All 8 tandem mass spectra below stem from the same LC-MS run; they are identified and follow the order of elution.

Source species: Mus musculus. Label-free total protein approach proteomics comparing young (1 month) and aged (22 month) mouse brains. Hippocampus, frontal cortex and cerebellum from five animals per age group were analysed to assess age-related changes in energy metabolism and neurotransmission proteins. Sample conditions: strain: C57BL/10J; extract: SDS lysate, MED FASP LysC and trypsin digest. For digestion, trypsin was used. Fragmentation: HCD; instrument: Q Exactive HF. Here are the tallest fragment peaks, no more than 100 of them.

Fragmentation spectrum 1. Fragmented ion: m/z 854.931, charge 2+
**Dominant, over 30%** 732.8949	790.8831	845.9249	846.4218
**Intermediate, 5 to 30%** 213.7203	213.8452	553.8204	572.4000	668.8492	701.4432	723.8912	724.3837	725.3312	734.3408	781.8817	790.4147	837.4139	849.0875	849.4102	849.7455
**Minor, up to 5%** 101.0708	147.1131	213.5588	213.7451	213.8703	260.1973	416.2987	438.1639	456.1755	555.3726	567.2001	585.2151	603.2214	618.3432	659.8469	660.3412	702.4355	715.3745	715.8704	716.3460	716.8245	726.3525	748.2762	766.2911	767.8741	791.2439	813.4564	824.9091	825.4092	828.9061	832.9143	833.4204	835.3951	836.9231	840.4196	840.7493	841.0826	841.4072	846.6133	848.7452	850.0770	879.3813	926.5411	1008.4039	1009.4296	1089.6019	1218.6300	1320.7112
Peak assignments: 846.4218 precursor-NH3++, 845.9249 precursor-H2O++, 732.8949 y11++, 572.4000 y4, 781.8817 b12++, 724.3837 y11-NH3++, 553.8204 y8++, 790.4147 y12++, 723.8912 y11-H2O++, 725.3312 b11++, 701.4432 y5, 456.1755 b4-H2O, 766.2911 b6, 926.5411 y7-NH3, 1089.6019 y8-NH3, 416.2987 y3, 603.2214 b5, 813.4564 y6-NH3, 879.3813 b7, 585.2151 b5-H2O, 555.3726 y4-NH3, 147.1131 y1, 748.2762 b6-H2O, 618.3432 y9++, 101.0708 Q immonium, 716.8245 b11-NH3++, 260.1973 y2
Best hit: EDQTEYLEERRIK
P(correct): 99%
Runners-up: none found
Molecular formula: C72H117N21O27; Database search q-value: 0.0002; From protein: Heat shock protein HSP 90-alpha (Hsp90aa1, P07901); Organism: Mus musculus; Residues whose order the peaks leave open: Q3-T4

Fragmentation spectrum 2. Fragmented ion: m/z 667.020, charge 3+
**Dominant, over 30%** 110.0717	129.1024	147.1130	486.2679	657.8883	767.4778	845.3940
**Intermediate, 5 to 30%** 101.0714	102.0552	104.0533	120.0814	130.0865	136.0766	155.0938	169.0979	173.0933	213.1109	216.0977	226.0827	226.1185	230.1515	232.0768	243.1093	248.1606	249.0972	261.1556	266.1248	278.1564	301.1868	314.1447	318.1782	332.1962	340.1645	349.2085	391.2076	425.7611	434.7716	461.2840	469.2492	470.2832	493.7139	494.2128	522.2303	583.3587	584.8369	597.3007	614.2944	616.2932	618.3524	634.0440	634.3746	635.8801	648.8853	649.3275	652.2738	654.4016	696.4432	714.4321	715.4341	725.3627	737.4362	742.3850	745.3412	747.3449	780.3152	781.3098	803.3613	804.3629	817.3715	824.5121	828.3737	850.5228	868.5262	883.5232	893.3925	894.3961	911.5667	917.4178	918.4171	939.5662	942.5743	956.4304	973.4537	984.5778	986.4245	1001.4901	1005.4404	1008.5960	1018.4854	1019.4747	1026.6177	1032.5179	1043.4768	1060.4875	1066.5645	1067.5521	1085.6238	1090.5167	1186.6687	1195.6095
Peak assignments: 486.2679 y5, 129.1024 y1-H2O, 845.3940 y8, 147.1130 y1, 767.4778 b7, 939.5662 b9, 696.4432 b6, 868.5262 b8, 130.0865 y1-NH3, 850.5228 b8-H2O, 1060.4875 y10, 243.1093 int(AGN), 318.1782 y3, 261.1556 y2, 425.7611 b8-H2O++, 101.0714 Q immonium, 597.3007 y6-NH3, 973.4537 y9, 583.3587 b5, 742.3850 y7, 226.1185 int(PAG), 725.3627 y7-NH3, 911.5667 a9, 470.2832 b9++, 461.2840 b9-H2O++, 102.0552 E immonium, 522.2303 y10-NH3++, 434.7716 b8++, 340.1645 int(PAGN), 1008.5960 b10-H2O, 828.3737 y8-NH3, 956.4304 y9-NH3
Best hit: LERALLATASQCQQPAGNK
P(correct): 99%
Runners-up: none found
Molecular formula: C83H143N27O28S; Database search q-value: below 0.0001; From protein: Adenylyl cyclase-associated protein 1 (Cap1, P40124); Organism: Mus musculus; Residues whose order the peaks leave open: L1-L5, P15-A16

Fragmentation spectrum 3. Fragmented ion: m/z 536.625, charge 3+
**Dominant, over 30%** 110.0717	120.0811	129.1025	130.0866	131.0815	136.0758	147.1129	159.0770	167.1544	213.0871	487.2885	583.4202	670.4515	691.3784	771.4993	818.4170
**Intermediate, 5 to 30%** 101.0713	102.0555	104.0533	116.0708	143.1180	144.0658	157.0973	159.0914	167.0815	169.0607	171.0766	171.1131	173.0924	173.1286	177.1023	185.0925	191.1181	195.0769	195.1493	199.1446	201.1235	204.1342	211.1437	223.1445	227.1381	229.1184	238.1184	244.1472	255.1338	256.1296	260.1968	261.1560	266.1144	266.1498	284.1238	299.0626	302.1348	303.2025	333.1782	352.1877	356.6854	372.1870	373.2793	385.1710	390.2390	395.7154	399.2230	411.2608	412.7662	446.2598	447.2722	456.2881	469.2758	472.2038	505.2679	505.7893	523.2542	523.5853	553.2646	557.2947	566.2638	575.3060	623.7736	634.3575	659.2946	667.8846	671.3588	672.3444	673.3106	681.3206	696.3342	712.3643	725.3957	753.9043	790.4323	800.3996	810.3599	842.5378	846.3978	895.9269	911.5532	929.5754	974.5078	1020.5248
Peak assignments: 120.0811 F immonium, 129.1025 y1-H2O, 487.2885 y5, 147.1129 y1, 818.4170 b8, 691.3784 y7, 130.0866 y1-NH3, 159.0770 b2, 131.0815 a2, 204.1342 y2, 974.5078 b10, 667.8846 y13++, 753.9043 y15++, 725.3957 y14++, 303.2025 y3, 634.3575 y6, 244.1472 y5++, 469.2758 y5-H2O, 390.2390 y4, 800.3996 b8-H2O
Best hit: TGDARIGFVGFPSVGK
P(correct): 99%
Runners-up: none found
Molecular formula: C73H114N20O21; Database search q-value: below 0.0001; From protein: Developmentally-regulated GTP-binding protein 1 (Drg1, P32233); Organism: Mus musculus; Residues whose order the peaks leave open: A4-F8

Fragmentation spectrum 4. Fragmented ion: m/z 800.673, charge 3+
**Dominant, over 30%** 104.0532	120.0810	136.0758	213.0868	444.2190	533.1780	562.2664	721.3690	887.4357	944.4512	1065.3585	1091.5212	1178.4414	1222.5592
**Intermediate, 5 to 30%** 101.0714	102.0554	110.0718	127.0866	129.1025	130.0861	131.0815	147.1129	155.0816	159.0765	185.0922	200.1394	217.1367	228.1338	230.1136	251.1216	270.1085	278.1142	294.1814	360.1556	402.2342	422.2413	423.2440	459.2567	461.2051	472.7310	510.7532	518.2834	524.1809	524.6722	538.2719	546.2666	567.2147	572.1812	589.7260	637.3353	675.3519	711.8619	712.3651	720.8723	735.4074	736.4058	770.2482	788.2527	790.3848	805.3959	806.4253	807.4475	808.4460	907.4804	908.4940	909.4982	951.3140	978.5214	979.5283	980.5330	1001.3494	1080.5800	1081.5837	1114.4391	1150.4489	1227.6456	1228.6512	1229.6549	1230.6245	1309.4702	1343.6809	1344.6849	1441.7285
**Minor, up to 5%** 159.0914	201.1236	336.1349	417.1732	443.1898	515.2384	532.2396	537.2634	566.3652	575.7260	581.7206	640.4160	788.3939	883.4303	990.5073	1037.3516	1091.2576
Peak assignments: 944.4512 y10, 1065.3585 b9, 1091.5212 y11, 887.4357 y9, 120.0810 F immonium, 213.0868 int(PD), 136.0758 Y immonium, 1178.4414 b10, 444.2190 y9++, 1222.5592 y12, 104.0532 M immonium, 562.2664 y6, 533.1780 b9++, 589.7260 b10++, 951.3140 b8, 459.2567 y5, 675.3519 y7, 788.2527 b7, 402.2342 y4, 147.1129 y1, 790.3848 y8, 110.0718 H immonium, 129.1025 y1-H2O, 278.1142 int(YN), 1309.4702 b11, 185.0922 int(PD-CO), 546.2666 y11++, 130.0861 y1-NH3, 131.0815 int(GT-CO), 524.6722 b9-NH3++, 1114.4391 b10-CH4SO, 270.1085 int(GPD), 524.1809 b9-H2O++, 200.1394 int(NI-CO), 159.0765 int(GT), 472.7310 y10++, 770.2482 b7-H2O, 1150.4489 a10, 102.0554 E immonium, 572.1812 b5, 155.0816 int(GP), 228.1338 int(NI), 127.0866 int(GP-CO), 537.2634 y11-H2O++
Best hit: DM(ox)HGDSEYNIMFGPDICGPGTK
P(correct): 99%
Runners-up: none found
Molecular formula: C101H150N26O36S3; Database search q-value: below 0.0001; From protein: Calreticulin (Calr, P14211); Organism: Mus musculus; Residues whose order the peaks leave open: D1-D5, S6-E7, P19-T21

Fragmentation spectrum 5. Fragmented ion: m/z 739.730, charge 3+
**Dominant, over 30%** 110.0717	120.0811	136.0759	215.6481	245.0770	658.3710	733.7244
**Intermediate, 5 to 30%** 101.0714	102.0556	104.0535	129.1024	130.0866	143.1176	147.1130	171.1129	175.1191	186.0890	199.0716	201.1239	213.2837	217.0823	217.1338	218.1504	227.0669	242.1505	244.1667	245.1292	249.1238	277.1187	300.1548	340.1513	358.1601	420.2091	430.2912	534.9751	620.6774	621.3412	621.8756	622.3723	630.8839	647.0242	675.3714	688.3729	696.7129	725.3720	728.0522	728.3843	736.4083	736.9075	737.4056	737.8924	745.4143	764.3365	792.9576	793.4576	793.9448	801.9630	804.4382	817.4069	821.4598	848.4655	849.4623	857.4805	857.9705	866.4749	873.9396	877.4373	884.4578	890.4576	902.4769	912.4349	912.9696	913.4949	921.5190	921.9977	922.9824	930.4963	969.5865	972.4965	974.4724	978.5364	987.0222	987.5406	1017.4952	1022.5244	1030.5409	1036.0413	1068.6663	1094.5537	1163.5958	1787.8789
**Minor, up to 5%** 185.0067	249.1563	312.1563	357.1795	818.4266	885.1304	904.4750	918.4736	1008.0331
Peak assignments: 658.3710 y16+++, 733.7244 precursor-H2O+++, 215.6481 y3++, 136.0759 Y immonium, 245.0770 b2, 857.9705 y14-NH3++, 921.9977 y15-NH3++, 175.1191 y1, 930.4963 y15++, 630.8839 y10++, 696.7129 y17+++, 866.4749 y14++, 102.0556 a1, 793.4576 y13-NH3++, 101.0714 Q immonium, 737.4056 y12-NH3++ 13C, 857.4805 y14-H2O++, 227.0669 b2-H2O, 921.5190 y15-H2O++, 801.9630 y13++, 978.5364 y16-NH3++, 736.9075 y12-NH3++, 745.4143 y12++, 804.4382 y6-NH3, 972.4965 b16++, 622.3723 y10-NH3++, 1787.8789 b15, 1036.0413 y17-NH3++, 217.0823 a2, 620.6774 y15+++, 792.9576 y13-H2O++, 621.8756 y10-H2O++, 340.1513 b3-H2O, 430.2912 y3, 821.4598 y6, 736.4083 y12-H2O++, 358.1601 b3, 357.1795 int(DLQ)
Best hit: EDLQELNDRLAVYIDRVR
P(correct): 99%
Runners-up: none found
Molecular formula: C95H157N29O32; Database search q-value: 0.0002; From protein: Prelamin-A/C (Lmna, P48678); Organism: Mus musculus; Residues whose order the peaks leave open: N7-D8, R9-V12, Y13-D15

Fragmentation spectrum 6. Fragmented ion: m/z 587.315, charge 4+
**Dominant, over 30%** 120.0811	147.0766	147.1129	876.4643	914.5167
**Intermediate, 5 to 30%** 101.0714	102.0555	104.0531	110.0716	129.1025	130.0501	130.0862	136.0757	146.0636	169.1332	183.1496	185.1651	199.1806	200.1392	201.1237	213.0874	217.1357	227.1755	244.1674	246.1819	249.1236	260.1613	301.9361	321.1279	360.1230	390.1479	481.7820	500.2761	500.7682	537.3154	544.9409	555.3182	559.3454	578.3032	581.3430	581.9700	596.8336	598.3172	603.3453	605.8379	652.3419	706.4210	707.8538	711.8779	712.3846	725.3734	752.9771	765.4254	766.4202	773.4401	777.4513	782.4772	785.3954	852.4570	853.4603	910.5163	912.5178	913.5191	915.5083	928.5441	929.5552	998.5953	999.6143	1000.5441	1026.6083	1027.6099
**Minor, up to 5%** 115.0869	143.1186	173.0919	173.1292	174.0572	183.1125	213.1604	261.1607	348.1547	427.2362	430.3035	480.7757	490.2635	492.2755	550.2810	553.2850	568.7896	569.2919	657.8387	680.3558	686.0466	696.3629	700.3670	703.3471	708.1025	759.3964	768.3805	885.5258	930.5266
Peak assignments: 120.0811 F immonium, 147.1129 y1, 129.1025 y1-H2O, 110.0716 H immonium, 605.8379 b11++, 200.1392 a2, 706.4210 y6, 712.3846 b13++ 13C, 711.8779 b13++, 130.0862 y1-NH3, 555.3182 b10++, 102.0555 E immonium, 559.3454 y5, 104.0531 M immonium, 777.4513 y7, 246.1819 y2, 481.7820 b9++, 360.1230 int(PDM(ox)), 596.8336 b11-H2O++, 785.3954 b14++, 569.2919 y10++ 13C, 430.3035 y4, 348.1547 int(AFE), 568.7896 y10++
Best hit: NIHGIRTGLFTPDM(ox)AFEAIVK
P(correct): 99%
Runners-up: none found
Molecular formula: C106H168N28O30S; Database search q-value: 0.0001; From protein: Dynamin-3 (Dnm3, Q8BZ98); Organism: Mus musculus; Residues whose order the peaks leave open: N1-L9, P12-D13, A18-I19

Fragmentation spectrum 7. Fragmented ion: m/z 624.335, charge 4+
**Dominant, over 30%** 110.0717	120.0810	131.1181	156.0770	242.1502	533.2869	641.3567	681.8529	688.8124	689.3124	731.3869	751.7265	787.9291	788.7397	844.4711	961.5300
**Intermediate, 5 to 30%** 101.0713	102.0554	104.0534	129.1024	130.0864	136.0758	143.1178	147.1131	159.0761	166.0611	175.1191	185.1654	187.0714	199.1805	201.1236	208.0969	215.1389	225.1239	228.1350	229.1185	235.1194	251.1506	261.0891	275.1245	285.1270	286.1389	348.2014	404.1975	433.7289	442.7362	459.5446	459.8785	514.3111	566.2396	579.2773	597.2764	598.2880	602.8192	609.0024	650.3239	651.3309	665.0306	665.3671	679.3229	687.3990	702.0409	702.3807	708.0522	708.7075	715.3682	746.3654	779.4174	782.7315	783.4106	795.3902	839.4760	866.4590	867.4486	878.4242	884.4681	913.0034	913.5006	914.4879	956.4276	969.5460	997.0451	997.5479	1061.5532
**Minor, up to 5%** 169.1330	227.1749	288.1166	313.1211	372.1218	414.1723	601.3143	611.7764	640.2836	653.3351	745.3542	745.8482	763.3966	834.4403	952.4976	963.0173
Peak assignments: 787.9291 y14++, 844.4711 y15++, 242.1502 b2, 731.3869 y13++, 751.7265 y20+++, 641.3567 y17+++, 120.0810 F immonium, 961.5300 y17++, 110.0717 H immonium, 681.8529 y12++, 533.2869 y4, 235.1194 int(PH), 609.0024 y16+++, 225.1239 b2-NH3, 997.5479 y18++ 13C, 913.5006 y16++ 13C, 102.0554 E immonium, 261.0891 int(ME), 101.0713 Q immonium, 104.0534 M immonium, 602.8192 y10++, 913.0034 y16++, 665.3671 y18+++ 13C, 708.0522 y19+++, 997.0451 y18++, 795.3902 y6, 1061.5532 y19++, 665.0306 y18+++, 159.0761 int(GT), 175.1191 y1, 199.1805 int(II-CO), 404.1975 b7++, 348.2014 int(PHI), 251.1506 int(HI), 779.4174 y14-NH3++, 228.1350 int(LN), 227.1749 int(II), 653.3351 y11++
Best hit: LQMEAPHIIVGTPGRVFDMLNR
P(correct): 99%
Runners-up: none found
Molecular formula: C110H180N32O30S2; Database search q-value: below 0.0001; From protein: Eukaryotic initiation factor 4A-I (Eif4a1, P60843); Organism: Mus musculus; Residues whose order the peaks leave open: L1-Q2, P13-V16, F17-D18, M19-N21

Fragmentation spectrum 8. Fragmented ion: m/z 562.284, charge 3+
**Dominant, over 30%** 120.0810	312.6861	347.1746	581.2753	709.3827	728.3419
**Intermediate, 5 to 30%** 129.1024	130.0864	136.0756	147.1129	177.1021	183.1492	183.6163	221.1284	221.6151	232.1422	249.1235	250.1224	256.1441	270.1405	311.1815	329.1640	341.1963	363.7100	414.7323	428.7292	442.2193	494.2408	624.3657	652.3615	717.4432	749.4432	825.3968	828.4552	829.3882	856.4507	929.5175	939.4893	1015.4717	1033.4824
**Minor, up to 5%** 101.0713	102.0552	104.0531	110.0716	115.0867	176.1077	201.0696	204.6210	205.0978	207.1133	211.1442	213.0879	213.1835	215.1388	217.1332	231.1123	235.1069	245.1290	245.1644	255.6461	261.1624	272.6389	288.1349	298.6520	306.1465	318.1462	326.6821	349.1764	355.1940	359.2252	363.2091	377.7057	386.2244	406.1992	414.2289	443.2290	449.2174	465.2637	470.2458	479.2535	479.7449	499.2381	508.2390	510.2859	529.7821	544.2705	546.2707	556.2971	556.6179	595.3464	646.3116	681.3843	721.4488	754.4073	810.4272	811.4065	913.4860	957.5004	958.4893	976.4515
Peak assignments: 120.0810 F immonium, 347.1746 y3, 709.3827 b7, 581.2753 y5, 728.3419 y6, 829.3882 y7, 270.1405 b5++, 221.1284 int(FT-CO), 652.3615 b6, 856.4507 b8, 494.2408 y4, 147.1129 y1, 828.4552 a8, 1033.4824 y9, 249.1235 int(FT), 624.3657 a6, 250.1224 y2, 442.2193 b4, 129.1024 y1-H2O, 177.1021 int(GF-CO), 183.1492 int(PL-CO), 329.1640 y3-H2O, 130.0864 y1-NH3, 939.4893 b9-H2O, 1015.4717 y9-H2O, 428.7292 b8++, 311.1815 b3, 221.6151 b4++, 201.0696 int(PC), 217.1332 int(FP-CO), 681.3843 a7, 326.6821 b6++, 104.0531 M immonium, 211.1442 int(PL), 205.0978 int(GF), 544.2705 b10-NH3++, 957.5004 b9, 479.2535 b9++, 207.1133 int(FS-CO), 470.2458 b9-H2O++, 245.1290 int(FP), 355.1940 b7++, 414.2289 a4, 976.4515 y8, 406.1992 y7-H2O++, 235.1069 int(FS), 231.1123 int(FT-H2O), 508.2390 y9-H2O++, 288.1349 int(GFT-H2O), 306.1465 int(GFT)
Best hit: GPRMPLGFTFSFPCK
P(correct): 99%
Runners-up: none found
Molecular formula: C79H117N19O18S2; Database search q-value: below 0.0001; From protein: Hexokinase-1 (Hk1, P17710); Organism: Mus musculus; Residues whose order the peaks leave open: G1-R3